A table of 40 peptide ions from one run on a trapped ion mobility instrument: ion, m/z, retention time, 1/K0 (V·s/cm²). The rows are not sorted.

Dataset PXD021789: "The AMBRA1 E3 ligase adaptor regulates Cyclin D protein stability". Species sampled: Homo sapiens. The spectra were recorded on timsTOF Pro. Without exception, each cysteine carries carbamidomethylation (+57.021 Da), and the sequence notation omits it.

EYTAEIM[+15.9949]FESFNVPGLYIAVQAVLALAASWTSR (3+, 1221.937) RT 47.3 min; 1/K0 = 1.240
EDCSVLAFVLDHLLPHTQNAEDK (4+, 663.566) RT 40.2 min; 1/K0 = 0.868
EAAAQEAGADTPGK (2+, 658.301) RT 2.5 min; 1/K0 = 0.923
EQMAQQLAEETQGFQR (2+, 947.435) RT 20.0 min; 1/K0 = 1.129
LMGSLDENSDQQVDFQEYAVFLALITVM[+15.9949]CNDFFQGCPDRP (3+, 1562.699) RT 46.9 min; 1/K0 = 1.256
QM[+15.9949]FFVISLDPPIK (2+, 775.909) RT 31.2 min; 1/K0 = 1.045
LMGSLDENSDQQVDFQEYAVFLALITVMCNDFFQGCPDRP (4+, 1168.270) RT 47.1 min; 1/K0 = 1.217
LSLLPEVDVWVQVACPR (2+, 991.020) RT 36.9 min; 1/K0 = 1.204
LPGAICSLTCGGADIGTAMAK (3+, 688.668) RT 23.3 min; 1/K0 = 0.951
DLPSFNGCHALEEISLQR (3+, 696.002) RT 34.2 min; 1/K0 = 0.955
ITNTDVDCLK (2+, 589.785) RT 10.3 min; 1/K0 = 0.914
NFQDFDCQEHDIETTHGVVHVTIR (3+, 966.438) RT 19.8 min; 1/K0 = 1.151
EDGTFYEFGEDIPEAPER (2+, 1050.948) RT 24.1 min; 1/K0 = 1.184
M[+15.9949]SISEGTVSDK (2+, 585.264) RT 5.9 min; 1/K0 = 0.900
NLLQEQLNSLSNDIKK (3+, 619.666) RT 25.1 min; 1/K0 = 0.900
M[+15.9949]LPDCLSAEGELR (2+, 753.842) RT 18.5 min; 1/K0 = 1.011
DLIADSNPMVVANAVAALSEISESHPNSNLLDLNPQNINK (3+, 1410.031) RT 41.9 min; 1/K0 = 1.257
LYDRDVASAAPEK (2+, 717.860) RT 8.8 min; 1/K0 = 1.033
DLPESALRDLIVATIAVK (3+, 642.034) RT 38.3 min; 1/K0 = 0.914
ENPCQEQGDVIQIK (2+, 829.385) RT 14.6 min; 1/K0 = 1.084
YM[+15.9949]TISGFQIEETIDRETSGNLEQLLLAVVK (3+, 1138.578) RT 43.0 min; 1/K0 = 1.132
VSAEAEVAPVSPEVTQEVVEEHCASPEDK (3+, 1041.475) RT 21.1 min; 1/K0 = 1.059
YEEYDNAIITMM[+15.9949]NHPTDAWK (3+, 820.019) RT 22.4 min; 1/K0 = 0.949
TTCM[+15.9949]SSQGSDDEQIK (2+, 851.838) RT 1.5 min; 1/K0 = 1.034
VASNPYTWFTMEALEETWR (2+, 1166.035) RT 37.9 min; 1/K0 = 1.255
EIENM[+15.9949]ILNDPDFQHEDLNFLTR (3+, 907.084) RT 28.3 min; 1/K0 = 1.013
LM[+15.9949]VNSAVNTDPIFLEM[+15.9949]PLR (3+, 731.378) RT 23.6 min; 1/K0 = 1.015
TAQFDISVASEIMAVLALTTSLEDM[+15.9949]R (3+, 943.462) RT 47.1 min; 1/K0 = 1.172
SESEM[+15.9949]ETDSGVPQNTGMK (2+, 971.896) RT 8.5 min; 1/K0 = 1.138
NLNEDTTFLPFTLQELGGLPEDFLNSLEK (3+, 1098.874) RT 46.9 min; 1/K0 = 1.092
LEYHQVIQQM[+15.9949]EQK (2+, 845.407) RT 11.0 min; 1/K0 = 1.098
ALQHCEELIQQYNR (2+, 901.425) RT 14.3 min; 1/K0 = 1.122
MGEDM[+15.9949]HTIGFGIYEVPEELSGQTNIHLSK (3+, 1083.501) RT 27.9 min; 1/K0 = 1.127
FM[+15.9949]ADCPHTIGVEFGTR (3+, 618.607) RT 18.4 min; 1/K0 = 0.875
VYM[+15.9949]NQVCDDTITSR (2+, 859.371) RT 11.4 min; 1/K0 = 1.069
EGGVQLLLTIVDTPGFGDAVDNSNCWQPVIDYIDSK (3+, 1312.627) RT 44.1 min; 1/K0 = 1.184
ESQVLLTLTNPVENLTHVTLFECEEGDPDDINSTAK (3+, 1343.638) RT 36.1 min; 1/K0 = 1.208
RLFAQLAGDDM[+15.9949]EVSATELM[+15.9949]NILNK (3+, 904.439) RT 29.1 min; 1/K0 = 1.004
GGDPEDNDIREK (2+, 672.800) RT 0.5 min; 1/K0 = 0.950
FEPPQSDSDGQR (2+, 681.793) RT 7.1 min; 1/K0 = 0.957